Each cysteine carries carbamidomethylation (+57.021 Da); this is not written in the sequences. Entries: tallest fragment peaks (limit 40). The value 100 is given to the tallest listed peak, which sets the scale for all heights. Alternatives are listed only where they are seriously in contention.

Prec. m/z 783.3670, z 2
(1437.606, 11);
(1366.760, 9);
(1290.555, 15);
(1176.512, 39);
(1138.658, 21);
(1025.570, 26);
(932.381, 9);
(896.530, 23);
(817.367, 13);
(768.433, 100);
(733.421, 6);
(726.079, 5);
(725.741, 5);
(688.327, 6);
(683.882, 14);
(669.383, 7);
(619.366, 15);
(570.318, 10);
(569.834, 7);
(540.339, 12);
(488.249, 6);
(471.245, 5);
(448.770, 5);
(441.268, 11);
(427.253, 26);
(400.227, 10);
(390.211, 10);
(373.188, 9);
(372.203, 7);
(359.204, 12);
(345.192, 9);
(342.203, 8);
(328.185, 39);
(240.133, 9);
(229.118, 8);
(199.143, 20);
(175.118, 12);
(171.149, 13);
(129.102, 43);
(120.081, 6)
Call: KFNPFDEAEEPSR - 99%
Modifications: none | Chemical formula: C69H100N18O24 | Bond coverage: 9 of 12 | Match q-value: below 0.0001
Peak labels:
175.118  y1
359.204  y3
488.249  y4
688.327  y6
817.367  y7
932.381  y8
1176.512  y10
1290.555  y11
1437.606  y12
390.211  b3
372.203  b3-18
373.188  b3-17
120.081  imm. F

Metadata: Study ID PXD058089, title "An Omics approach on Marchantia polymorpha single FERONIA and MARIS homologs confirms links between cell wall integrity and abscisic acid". The material is from Marchantia polymorpha. Sample conditions: run type: fraction series; material: thallus with rhizoids; pooled conditions: Tak-1, Tak-2, Mpfer-1, Mpmri-1; extract: strong cation exchange fractionation; fraction: SCX fraction 8. Enzymatic digestion was performed using trypsin. The mass spectrometer used was Q Exactive Plus, with HCD as the fragmentation method.